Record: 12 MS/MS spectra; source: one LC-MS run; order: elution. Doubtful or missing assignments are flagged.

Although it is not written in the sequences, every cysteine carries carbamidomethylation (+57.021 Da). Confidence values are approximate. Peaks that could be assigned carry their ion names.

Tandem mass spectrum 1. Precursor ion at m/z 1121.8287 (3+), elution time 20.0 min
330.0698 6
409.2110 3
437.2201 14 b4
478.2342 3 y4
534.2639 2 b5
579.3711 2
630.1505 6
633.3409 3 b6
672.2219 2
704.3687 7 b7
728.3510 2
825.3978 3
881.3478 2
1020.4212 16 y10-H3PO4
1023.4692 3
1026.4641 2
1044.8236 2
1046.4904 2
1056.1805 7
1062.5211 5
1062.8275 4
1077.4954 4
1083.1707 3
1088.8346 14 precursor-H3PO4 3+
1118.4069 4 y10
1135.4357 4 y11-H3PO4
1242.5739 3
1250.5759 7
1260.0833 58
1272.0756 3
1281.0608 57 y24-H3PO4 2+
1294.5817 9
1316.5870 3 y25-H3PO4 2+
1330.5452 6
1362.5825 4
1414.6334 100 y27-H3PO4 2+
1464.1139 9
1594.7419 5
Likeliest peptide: VAHEPVAPPEDKESESEAKVDGETAS(+79.97)DSESR as its M+1 isotope (confidence 0.25); or VAHEPVAPPEDKESESEAKVDGET(+79.97)ASDSESR as its M+1 isotope (confidence 0.20); or VAHEPVAPPEDKESESEAKVDGETASDS(+79.97)ESR as its M+1 isotope (confidence 0.05); or VAHEPVAPPEDKESESEAKVDGETASDSES(+79.97)R as its M+1 isotope (confidence 0.05)
The peaks do not settle the modification site.

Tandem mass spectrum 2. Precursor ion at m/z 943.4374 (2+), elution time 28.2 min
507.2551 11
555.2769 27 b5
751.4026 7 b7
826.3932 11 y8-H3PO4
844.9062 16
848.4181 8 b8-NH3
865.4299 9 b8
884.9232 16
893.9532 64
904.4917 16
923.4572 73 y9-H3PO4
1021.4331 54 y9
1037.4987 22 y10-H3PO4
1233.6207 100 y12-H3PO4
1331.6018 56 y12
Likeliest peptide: PLSQEPVNPPSEAS(+79.97)PTR (confidence 0.65); or PLSQEPVNPPS(+79.97)EASPTR (confidence 0.15); or PLSQEPVNPPSEASPT(+79.97)R (confidence 0.10)
The peaks do not settle the modification site.

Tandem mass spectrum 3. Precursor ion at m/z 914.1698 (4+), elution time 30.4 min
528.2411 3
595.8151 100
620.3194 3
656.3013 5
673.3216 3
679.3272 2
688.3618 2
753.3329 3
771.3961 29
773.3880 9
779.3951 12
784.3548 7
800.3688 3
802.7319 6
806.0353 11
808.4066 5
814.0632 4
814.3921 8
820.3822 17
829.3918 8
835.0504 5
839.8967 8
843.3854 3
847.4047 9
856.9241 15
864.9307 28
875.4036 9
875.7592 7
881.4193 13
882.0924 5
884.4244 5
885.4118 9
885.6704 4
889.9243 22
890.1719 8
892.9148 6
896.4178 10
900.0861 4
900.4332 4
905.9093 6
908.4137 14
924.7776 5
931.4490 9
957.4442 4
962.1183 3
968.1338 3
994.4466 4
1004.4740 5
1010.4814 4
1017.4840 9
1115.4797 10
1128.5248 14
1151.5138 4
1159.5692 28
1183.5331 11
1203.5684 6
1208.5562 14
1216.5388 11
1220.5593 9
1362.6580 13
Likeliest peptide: unknown

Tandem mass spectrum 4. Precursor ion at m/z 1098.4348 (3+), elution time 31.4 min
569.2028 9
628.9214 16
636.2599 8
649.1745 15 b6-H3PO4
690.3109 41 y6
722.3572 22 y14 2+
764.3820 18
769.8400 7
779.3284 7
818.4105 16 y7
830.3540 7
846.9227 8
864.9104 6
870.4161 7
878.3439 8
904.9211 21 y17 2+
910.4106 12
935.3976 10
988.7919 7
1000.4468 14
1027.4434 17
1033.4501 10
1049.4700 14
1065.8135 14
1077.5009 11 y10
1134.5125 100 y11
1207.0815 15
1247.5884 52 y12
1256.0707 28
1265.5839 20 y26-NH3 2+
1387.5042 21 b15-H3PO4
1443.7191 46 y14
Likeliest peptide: SHMS(+79.97)GS(+79.97)PGPGGSNTAPST(+79.97)PVIGGSDKPGMEEK (confidence 0.25); or S(+79.97)HMSGS(+79.97)PGPGGSNTAPST(+79.97)PVIGGSDKPGMEEK (confidence 0.25); or SHMS(+79.97)GS(+79.97)PGPGGSNTAPS(+79.97)TPVIGGSDKPGMEEK (confidence 0.05); or SHMSGS(+79.97)PGPGGS(+79.97)NTAPST(+79.97)PVIGGSDKPGMEEK (confidence 0.05)
The peaks do not settle the modification site.

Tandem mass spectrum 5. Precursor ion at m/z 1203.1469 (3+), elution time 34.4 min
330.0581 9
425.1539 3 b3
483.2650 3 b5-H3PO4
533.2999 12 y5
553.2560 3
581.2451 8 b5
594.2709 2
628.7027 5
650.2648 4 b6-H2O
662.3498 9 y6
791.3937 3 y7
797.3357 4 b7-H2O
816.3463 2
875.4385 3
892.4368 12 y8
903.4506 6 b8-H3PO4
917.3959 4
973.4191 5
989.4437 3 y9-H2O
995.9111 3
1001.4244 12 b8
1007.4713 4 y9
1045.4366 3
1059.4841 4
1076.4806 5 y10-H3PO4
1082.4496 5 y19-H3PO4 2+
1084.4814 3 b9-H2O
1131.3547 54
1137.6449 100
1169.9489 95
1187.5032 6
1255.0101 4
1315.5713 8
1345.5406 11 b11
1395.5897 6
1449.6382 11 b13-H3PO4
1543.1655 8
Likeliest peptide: RS(+79.97)TGVSFWTQDSDENEQEQQS(+79.97)DTEEGSNKK as its M+1 isotope (confidence 0.60); or RST(+79.97)GVSFWTQDSDENEQEQQS(+79.97)DTEEGSNKK as its M+1 isotope (confidence 0.25)
The peaks do not settle the modification site.

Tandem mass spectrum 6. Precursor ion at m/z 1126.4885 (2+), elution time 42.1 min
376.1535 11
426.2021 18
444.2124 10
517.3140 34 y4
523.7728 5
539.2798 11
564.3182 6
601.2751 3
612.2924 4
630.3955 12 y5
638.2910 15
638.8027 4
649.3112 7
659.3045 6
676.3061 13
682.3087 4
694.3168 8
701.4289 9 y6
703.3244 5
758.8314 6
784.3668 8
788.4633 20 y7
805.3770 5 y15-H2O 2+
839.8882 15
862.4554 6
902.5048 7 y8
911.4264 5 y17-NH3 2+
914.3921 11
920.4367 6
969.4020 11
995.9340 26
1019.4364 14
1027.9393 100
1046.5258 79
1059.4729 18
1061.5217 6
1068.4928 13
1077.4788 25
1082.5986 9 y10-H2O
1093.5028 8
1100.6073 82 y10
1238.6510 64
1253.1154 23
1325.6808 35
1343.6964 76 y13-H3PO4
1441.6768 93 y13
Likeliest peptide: TGSS(+79.97)PNSVSSS(+79.97)PTNSAITQLR as its M+1 isotope (confidence 0.55); or TGS(+79.97)SPNSVSSS(+79.97)PTNSAITQLR as its M+1 isotope (confidence 0.15); or T(+79.97)GSSPNSVSSS(+79.97)PTNSAITQLR as its M+1 isotope (confidence 0.05); or TGSS(+79.97)PNSVSS(+79.97)SPTNSAITQLR as its M+1 isotope (confidence 0.05)
The peaks do not settle the modification site.

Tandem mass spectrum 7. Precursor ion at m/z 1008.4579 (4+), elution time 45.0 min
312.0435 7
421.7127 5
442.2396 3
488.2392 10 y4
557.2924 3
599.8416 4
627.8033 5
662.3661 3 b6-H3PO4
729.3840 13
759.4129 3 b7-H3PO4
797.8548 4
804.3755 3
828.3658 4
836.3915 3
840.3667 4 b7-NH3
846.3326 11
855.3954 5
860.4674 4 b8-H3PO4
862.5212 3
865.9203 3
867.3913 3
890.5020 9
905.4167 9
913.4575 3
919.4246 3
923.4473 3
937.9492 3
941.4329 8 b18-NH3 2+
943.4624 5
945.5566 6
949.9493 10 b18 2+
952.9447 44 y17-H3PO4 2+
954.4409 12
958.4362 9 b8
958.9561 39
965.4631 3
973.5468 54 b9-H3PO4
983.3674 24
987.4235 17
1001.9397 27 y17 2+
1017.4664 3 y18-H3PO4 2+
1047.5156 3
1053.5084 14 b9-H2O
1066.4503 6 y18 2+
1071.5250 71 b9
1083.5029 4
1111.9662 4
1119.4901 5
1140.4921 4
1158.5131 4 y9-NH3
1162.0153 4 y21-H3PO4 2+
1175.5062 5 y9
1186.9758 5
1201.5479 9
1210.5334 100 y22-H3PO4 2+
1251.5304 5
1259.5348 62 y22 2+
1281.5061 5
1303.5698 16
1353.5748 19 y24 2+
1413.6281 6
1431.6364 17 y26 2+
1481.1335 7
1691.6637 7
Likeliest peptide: T(+79.97)PPRDLPTIPGVTSPSSDEPPMEASQSHLRNS(+79.97)PEDK as its M+1 isotope (confidence 0.80); or T(+79.97)PPRDLPTIPGVTSPSSDEPPMEASQS(+79.97)HLRNSPEDK as its M+1 isotope (confidence 0.05)
The peaks do not settle the modification site.

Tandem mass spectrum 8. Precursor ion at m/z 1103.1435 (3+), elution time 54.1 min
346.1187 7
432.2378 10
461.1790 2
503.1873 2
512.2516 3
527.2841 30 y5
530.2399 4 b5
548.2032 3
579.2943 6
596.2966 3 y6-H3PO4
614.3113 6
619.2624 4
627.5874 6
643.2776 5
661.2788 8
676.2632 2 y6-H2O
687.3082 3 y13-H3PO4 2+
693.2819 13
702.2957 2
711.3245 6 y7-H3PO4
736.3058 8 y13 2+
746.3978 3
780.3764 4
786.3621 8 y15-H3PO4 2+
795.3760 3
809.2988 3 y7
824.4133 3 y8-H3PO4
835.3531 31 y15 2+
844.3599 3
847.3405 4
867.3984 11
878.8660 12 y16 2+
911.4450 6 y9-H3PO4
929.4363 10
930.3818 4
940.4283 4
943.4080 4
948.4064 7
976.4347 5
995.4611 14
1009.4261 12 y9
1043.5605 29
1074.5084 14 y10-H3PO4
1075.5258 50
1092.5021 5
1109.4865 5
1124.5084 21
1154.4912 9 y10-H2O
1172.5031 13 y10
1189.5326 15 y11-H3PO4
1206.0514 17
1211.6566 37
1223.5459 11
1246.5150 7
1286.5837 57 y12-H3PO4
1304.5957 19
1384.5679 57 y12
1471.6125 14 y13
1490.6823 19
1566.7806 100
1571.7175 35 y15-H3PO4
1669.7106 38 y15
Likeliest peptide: ALSEEM(+15.99)ADTLEEGSASPTSPDYSLDS(+79.97)PGPEK as its M+1 isotope (confidence 0.80); or ALSEEM(+15.99)ADTLEEGSASPTSPDYS(+79.97)LDSPGPEK as its M+1 isotope (confidence 0.10)
The peaks do not settle the modification site.

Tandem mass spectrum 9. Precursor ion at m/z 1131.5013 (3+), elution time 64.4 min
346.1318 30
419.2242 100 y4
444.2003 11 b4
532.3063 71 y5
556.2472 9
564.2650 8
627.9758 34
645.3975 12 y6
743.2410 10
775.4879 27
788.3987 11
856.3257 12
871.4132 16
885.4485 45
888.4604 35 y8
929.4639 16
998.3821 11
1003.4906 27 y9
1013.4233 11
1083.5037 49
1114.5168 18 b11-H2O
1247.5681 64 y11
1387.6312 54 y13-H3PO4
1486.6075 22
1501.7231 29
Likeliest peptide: QDLSEGSSISQLSFAEDIS(+79.97)ADEDDQILSQGK (confidence 0.35); or QDLSEGSS(+79.97)ISQLSFAEDISADEDDQILSQGK (confidence 0.05)
The peaks do not settle the modification site.

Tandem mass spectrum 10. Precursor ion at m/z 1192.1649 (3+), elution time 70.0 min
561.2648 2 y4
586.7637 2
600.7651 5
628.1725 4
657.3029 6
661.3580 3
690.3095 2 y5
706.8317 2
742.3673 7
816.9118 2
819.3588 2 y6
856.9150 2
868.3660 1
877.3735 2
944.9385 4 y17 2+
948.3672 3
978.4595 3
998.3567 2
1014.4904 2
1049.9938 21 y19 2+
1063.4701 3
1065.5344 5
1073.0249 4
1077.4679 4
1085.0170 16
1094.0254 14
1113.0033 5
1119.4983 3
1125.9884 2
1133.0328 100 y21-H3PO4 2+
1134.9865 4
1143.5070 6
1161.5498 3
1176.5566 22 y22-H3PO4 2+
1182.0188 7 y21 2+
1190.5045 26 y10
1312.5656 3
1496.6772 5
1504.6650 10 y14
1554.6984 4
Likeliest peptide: AWLDEDS(+79.97)N(+0.98)LSPS(+79.97)PLRDLSGGLGGQEEEEEQR (confidence 0.50); or AWLDEDS(+79.97)NLSPS(+79.97)PLRDLSGGLGGQEEEEEQR as its M+1 isotope (confidence 0.30); or AWLDEDSNLS(+79.97)PS(+79.97)PLRDLSGGLGGQEEEEEQR as its M+1 isotope (confidence 0.05)

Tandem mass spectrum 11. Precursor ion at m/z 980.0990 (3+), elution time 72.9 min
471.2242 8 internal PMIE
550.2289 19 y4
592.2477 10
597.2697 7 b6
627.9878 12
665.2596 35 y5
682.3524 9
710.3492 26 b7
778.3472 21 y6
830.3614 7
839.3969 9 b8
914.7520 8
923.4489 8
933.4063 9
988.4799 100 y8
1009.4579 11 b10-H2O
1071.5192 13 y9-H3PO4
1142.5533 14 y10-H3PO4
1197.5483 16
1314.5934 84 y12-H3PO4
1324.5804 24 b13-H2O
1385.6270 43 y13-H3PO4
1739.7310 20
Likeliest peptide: PSPSPMIESTPMSIAGDAT(+79.97)PLLDEMDR (confidence 0.90)
Precursor error: -3.2 ppm | Order taken from the database: P1-M6, S9-T19, P20-L21, E24-R27

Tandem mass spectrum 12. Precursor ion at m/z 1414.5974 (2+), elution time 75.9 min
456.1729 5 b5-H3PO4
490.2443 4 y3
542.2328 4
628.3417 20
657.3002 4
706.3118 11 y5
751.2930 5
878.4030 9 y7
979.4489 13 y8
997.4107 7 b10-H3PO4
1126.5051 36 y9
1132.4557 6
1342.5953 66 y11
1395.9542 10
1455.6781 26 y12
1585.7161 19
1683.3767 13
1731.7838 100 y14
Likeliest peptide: AADS(+79.97)EPESEVFEITDFTTASEWER as its M+2 isotope (confidence 0.50); or AADSEPES(+79.97)EVFEITDFTTASEWER as its M+2 isotope (confidence 0.40)
The peaks do not settle the modification site.

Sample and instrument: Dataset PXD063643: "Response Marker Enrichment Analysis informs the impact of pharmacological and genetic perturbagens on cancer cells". Sample species: Homo sapiens. Conditions of this sample: strain: P31/FUJ; material: acute myeloid leukaemia cell line cells; health: acute myeloid leukaemia; extract: phosphopeptide enrichment (TiO2). Proteins were subjected to digestion with trypsin. Acquisition instrument: Q Exactive.